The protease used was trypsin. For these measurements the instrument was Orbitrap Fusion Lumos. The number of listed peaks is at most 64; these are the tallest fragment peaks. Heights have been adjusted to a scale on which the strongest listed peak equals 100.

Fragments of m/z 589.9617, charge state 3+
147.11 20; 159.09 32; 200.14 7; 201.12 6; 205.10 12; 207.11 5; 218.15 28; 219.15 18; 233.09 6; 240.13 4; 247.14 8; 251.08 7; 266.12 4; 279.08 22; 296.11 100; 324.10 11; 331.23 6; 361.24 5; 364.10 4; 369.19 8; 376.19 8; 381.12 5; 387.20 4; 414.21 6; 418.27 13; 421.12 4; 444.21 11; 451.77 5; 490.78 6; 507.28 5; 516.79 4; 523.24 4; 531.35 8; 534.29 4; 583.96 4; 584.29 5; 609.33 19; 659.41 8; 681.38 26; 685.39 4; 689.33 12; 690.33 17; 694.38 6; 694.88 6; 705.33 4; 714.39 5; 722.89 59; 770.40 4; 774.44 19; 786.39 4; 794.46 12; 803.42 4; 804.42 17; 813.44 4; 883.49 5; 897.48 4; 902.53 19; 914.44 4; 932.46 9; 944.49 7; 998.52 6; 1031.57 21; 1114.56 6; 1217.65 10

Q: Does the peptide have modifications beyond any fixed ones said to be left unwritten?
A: Yes, as follows: carbamidomethylation on C1.

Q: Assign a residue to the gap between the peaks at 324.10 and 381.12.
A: Delta = 57.02; match: glycine (G) (residue mass 57.02).

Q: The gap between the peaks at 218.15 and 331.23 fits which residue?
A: For a gap of 113.08, the match is leucine or isoleucine (L/I), with residue mass 113.08.

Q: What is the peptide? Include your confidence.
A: {"C[Carbamidomethyl]YGGLWEKDQLSIAK": "99%"}

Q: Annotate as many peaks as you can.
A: 147.11: y1 | 159.09: imm(W) | 200.14: y2-18 | 201.12: y2-17 | 218.15: y2 | 296.11: a2 | 324.10: b2 | 331.23: y3 | 381.12: b3 | 414.21: internal GGLW | 418.27: y4 | 444.21: internal DQLS | 451.77: y8^2+ | 531.35: y5 | 583.96: precursor-18^3+ | 584.29: precursor-17^3+ | 609.33: y10^2+ | 659.41: y6 | 694.38: y12^2+ | 694.88: y12^2+ isotope | 722.89: y13^2+ | 774.44: y7 | 804.42: y14^2+ | 902.53: y8 | 1031.57: y9 | 1217.65: y10

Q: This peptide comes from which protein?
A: Inositol polyphosphate 5-phosphatase K (INPP5K, Q9BT40), residues 213 to 227.

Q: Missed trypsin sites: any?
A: 1, after K8.